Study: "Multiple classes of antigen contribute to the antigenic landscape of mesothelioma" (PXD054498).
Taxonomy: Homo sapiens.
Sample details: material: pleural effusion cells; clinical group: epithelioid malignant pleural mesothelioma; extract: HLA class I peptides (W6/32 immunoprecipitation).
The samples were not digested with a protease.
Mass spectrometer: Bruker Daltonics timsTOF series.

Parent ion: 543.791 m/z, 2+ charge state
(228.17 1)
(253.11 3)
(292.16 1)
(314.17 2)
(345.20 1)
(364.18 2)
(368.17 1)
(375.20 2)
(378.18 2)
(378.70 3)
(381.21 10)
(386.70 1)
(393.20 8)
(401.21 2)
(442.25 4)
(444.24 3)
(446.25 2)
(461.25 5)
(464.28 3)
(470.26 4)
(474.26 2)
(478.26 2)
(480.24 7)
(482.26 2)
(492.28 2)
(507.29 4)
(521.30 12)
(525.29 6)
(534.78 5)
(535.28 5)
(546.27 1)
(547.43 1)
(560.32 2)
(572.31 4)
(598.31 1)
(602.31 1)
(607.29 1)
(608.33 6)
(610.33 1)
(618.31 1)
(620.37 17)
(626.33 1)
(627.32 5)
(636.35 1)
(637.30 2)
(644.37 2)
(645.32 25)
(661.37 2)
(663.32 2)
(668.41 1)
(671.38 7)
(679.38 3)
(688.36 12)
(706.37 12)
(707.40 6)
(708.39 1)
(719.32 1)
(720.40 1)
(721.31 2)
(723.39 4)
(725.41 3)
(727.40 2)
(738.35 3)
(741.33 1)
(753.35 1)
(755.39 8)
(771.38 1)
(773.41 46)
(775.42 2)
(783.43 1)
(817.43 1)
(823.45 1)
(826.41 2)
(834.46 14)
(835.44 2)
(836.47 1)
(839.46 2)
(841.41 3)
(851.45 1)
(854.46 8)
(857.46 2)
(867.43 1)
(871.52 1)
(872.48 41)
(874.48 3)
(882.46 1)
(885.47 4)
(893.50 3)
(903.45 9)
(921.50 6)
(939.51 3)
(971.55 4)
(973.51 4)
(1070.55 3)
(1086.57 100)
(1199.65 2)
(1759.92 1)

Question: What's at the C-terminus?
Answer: Phenylalanine, F.

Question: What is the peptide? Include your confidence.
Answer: DVVKTYKSF [firm]

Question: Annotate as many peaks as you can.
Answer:
1086.57 → parent
773.41 → y6
872.48 → y7
645.32 → y5
834.46 → b7
688.36 → b6-H2O
706.37 → b6
521.30 → internal-KTYK
381.21 → y3
854.46 → y7-H2O
755.39 → y6-H2O
393.20 → internal-KTY
480.24 → internal-TYKS
525.29 → b5-H2O
921.50 → b8
461.25 → b8++
627.32 → y5-H2O
535.28 → parent-NH3++
534.78 → parent-H2O++
971.55 → y8
253.11 → y2
893.50 → a8
378.70 → y6-NH3++
314.17 → b3
375.20 → internal-KTY-H2O
492.28 → internal-VKTY
364.18 → y3-NH3
292.16 → internal-YK
817.43 → b7-NH3
228.17 → internal-VK

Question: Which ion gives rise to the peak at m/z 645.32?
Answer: The ion at m/z 645.32 is y5, corresponding to the last 5 residues (TYKSF), charge 1+.

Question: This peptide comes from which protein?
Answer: 6-phosphofructo-2-kinase/fructose-2,6-bisphosphatase 4 (PFKFB4, Q16877), residues 81 to 89.

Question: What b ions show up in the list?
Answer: b3, b6, b7 and b8.